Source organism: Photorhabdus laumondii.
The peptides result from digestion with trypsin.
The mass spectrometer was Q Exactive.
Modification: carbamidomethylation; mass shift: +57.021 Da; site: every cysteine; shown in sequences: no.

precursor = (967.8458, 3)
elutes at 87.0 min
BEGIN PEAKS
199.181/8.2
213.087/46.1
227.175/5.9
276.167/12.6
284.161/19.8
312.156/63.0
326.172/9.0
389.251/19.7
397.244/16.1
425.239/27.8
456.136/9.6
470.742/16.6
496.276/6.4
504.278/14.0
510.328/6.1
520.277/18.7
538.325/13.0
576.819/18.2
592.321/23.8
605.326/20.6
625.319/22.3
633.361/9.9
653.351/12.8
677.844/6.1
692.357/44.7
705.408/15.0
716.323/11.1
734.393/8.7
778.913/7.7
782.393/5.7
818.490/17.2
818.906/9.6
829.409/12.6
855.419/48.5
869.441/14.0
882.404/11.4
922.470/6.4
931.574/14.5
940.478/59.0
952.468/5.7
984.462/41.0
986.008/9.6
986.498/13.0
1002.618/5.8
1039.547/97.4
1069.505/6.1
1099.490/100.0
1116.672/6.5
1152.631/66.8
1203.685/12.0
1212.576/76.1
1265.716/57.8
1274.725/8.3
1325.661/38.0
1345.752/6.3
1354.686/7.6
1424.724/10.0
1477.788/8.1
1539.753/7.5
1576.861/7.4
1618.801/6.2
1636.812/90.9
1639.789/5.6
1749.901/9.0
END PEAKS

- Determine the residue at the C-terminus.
  R, arginine.

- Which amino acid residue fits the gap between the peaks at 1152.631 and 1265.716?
  The spacing comes out at 113.085. That corresponds to leucine or isoleucine (L/I), residue mass 113.084.

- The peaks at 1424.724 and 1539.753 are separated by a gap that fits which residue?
  For a gap of 115.029, the match is aspartate (D), with residue mass 115.027.

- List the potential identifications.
  PLIGDEPFAVILPDVILDEYSTDLTR
Probability correct: 99%

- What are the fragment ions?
  y2 = 276.167 | y3 = 389.251 | y4 = 504.278 | y5 = 605.326 | y6 = 692.357 | y7 = 855.419 | y8 = 984.462 | y9 = 1099.490 | y10 = 1212.576 | y11 = 1325.661 | y12 = 1424.724 | y13 = 1539.753 | y14 = 1636.812 | y14²⁺ = 818.906 | y15 = 1749.901 | b5 = 496.276 | b6 = 625.319 | b8 = 869.441 | b9 = 940.478 | b10 = 1039.547 | b11 = 1152.631 | b12 = 1265.716 | b14 = 1477.788 | b15 = 1576.861 | y14-H2O = 1618.801 | b9-H2O = 922.470 | int. LI-CO = 199.181 | int. PD = 213.087 | int. LI = 227.175 | int. PDV = 312.156 | int. LPD = 326.172 | int. LPDV = 425.239 | int. PDVIL = 538.325 | int. PDVILD = 653.351

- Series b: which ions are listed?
  b5, b6, b8, b9, b10, b11, b12, b14 and b15.

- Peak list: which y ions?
  y2, y3, y4, y5, y6, y7, y8, y9, y10, y11, y12, y13, y14 and y15.